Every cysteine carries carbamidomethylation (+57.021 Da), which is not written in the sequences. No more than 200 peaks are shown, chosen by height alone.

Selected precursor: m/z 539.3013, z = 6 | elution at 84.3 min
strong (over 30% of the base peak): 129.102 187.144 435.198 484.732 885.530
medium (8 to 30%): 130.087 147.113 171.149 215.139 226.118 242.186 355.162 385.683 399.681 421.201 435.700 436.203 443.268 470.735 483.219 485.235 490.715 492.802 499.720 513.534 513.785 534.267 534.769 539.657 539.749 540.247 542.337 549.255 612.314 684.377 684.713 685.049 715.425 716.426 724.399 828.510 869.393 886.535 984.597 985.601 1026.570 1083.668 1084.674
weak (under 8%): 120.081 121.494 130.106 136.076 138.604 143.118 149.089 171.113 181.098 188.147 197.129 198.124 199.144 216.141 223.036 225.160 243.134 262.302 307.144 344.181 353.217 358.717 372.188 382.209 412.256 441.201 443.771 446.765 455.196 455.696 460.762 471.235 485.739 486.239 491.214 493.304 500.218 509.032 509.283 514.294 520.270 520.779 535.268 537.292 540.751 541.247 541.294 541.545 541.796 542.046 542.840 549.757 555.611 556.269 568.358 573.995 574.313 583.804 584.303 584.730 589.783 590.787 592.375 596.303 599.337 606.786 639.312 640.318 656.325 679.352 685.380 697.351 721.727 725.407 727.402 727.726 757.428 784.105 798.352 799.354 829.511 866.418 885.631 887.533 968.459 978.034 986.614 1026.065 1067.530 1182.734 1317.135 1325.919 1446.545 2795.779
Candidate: LKPQEQLTLEPYERDHAVVVGIFRPPAK [90%]
PTMs: none; Theoretical neutral mass: 3229.7612 Da; Share of listed intensity explained: 45%; Cleavages seen: 12 of 27; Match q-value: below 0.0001
Peak assignments: 120.081 [immonium F], 129.102 [y1-H2O+], 130.087 [y1-NH3+], 130.106 [y1-H2O+ isotope], 136.076 [immonium Y], 147.113 [y1+], 225.160 [b2-NH3+], 242.186 [b2+], 344.181 [int. TLE], 355.162 [int. PQE], 412.256 [y4+], 443.268 [y8++], 443.771 [y8++ isotope], 460.762 [b8-H2O++], 483.219 [int. PQEQ], 492.802 [y9++], 493.304 [y9++ isotope], 542.337 [y10++], 542.840 [y10++ isotope], 568.358 [y5+], 596.303 [int. PQEQL], 684.377 [y18+++], 684.713 [y18+++ isotope], 685.049 [y18+++ 2nd isotope], 685.380 [y18+++ 3rd isotope], 697.351 [int. PQEQLT], 715.425 [y6+], 716.426 [y6+ isotope], 724.399 [b6+], 725.407 [b6+ isotope], 798.352 [int. PYERDH], 799.354 [int. PYERDH isotope], 828.510 [y7+], 829.511 [y7+ isotope], 885.530 [y8+], 886.535 [y8+ isotope], 887.533 [y8+ 2nd isotope], 984.597 [y9+], 985.601 [y9+ isotope], 1026.065 [y18++], 1026.570 [y18++ isotope], 1083.668 [y10+], 1084.674 [y10+ isotope], 1182.734 [y11+]

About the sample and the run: Taxonomy: Trichoplusia ni. Sample details: strain: High Five cells; material: purified recombinant human UBR4/KCMF1/CALM1 complex with copurified insect proteins; extract: HisTrap affinity and size-exclusion purification. Enzymatic digestion was performed using trypsin. Acquisition: HCD on Orbitrap Exploris 480.